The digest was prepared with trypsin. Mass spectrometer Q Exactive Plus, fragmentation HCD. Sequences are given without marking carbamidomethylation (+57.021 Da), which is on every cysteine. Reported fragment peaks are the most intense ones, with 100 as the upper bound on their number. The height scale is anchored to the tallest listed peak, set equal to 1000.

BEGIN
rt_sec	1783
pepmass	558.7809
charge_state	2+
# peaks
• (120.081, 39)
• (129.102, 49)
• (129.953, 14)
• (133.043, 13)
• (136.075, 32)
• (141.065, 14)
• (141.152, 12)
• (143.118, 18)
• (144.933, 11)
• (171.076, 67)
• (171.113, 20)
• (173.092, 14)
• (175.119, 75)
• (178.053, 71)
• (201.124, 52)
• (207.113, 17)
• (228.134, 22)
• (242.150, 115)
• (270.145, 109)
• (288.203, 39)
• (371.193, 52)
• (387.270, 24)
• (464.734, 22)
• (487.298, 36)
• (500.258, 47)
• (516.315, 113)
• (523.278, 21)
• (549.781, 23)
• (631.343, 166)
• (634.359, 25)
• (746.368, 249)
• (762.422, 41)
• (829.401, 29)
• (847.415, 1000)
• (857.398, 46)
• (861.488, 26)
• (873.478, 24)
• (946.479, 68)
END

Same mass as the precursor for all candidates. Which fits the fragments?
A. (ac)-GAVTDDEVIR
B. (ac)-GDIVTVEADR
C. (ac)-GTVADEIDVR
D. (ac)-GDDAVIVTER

The answer is (ac)-GAVTDDEVIR, option A. The b and y ions that match come to 11 for A, 1 for B, 4 for C and 1 for D.

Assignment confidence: very strong, 99%
Fragment annotation:
* 175.12 = y1
* 288.20 = y2
* 387.27 = y3
* 516.32 = y4
* 631.34 = y5
* 746.37 = y6
* 847.42 = y7
* 946.48 = y8
* 171.08 = b2
* 270.15 = b3
* 371.19 = b4
* 829.40 = y7-H2O
* 500.26 = y9-H2O^2+
* 242.15 = a3
* 549.78 = prec-H2O^2+
* 143.12 = int AV-CO
* 171.11 = int AV
* 201.12 = int VT